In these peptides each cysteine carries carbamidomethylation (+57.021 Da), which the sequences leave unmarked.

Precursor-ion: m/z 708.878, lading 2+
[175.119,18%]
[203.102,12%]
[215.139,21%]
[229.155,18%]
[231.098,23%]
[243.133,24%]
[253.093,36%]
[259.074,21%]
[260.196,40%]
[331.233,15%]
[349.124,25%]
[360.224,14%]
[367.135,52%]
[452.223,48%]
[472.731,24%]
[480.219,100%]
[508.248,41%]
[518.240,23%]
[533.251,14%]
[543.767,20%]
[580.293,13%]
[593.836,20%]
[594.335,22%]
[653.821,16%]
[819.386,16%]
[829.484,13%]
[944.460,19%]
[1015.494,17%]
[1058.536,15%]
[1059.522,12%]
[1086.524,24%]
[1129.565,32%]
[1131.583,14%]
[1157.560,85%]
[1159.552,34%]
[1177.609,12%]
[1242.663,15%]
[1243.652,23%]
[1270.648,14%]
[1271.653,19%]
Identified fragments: y2 260.196, y3 331.233, y11^2 593.836, b2 231.098, b4 518.240, b8 944.460, b8^2 472.731, b9 1015.494, b9^2 508.248, b10 1086.524, b10^2 543.767, b11 1157.560, b12 1270.648, a2 203.102, a10 1058.536, a11 1129.565, y11^2 M+1 594.335, b12 M+1 1271.653
Match: TEMRPVTEAAAIK
Match probability: 0.99
Calculated mass: 1415.7442 Da | Cleavages seen: 7 of 12 | Protein match: ferredoxin--NADP(+) reductase (SPO2637, Q5LQ59) | Organism: Ruegeria pomeroyi | Neutral mass: 1415.741 Da

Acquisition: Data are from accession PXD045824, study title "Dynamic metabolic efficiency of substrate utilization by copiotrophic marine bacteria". The study covers Alteromonas macleodii and Ruegeria pomeroyi DSS-3. Experimental condition: strain: DSS-3; material: cells; medium: acetate. The protease here was trypsin. Acquired on Orbitrap Fusion.